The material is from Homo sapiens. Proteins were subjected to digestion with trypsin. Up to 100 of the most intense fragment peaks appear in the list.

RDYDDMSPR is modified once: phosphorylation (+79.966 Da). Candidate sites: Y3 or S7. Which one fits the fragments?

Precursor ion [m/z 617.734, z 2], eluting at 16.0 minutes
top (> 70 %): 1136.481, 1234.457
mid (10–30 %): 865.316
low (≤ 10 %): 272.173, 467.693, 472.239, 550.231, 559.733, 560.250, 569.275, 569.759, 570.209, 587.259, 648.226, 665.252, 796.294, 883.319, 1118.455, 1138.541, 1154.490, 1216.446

A modification at S7 accounts for b(4) at 550.231, b(5) at 665.252 and b(6) at 796.294, whereas one at Y3 does not. So it is S7: RDYDDMS(ph)PR.

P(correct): 99%
Peaks accounted for:
272.173 → y(2)
472.239 → y(4)-H3PO4
550.231 → b(4)
570.209 → y(4)
587.259 → y(5)-H3PO4
648.226 → b(5)-NH3
665.252 → b(5)
796.294 → b(6)
865.316 → b(7)-H3PO4
1234.457 → prec